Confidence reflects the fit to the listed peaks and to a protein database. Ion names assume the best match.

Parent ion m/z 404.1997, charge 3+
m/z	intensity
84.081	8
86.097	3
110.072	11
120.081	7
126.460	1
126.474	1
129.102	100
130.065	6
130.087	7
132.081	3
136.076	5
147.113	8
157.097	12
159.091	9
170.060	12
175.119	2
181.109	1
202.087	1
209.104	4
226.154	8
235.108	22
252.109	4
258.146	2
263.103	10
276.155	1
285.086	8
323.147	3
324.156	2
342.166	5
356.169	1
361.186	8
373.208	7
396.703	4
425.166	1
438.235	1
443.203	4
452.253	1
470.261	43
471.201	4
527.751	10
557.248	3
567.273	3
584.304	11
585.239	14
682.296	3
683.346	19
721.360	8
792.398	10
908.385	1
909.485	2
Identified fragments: 147.11 y(1) +K; 276.16 y(2) +Q[Deamidated]; 373.21 y(3) +P; 470.26 y(4) +P; 584.30 y(5) +N; 721.36 y(6) +H; 361.19 y(6)++; 792.40 y(7) +A; 396.70 y(7)++; 527.75 y(9)++ +DF; 157.10 b(2) +GV; 130.09 y(1)-NH3; 258.15 y(2)-H2O; 452.25 y(4)-H2O; 567.27 y(5)-NH3; 129.10 a(2); 181.11 internal AH-CO; 209.10 internal AH; 235.11 internal DF-CO; 252.11 internal HN; 263.10 internal DF; 323.15 internal AHN; 324.16 internal PPQ[Deamidated]; 356.17 internal FAH; 471.20 internal DFAH; 84.08 imm. K-NH3; 110.07 imm. H; 120.08 imm. F
First choice: GVDFAHNPPQ[Deamidated]K
Reliability: very high
PTMs: deamidation on Q10 | Monoisotopic mass: 1209.5778 Da | Bonds covered: 8 of 10 | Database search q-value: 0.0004 | Protein's organism: Sordaria macrospora | Precursor neutral mass: 1209.577 Da

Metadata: The sample originates from Sordaria macrospora. The sample: strain: R19027 (wild type); genotype: wild type; genome: PRJNA391581; material: mycelium; time: 7 days; medium: BMM liquid medium; method: trypsin digestion, pH 8. Cleavage enzyme: trypsin.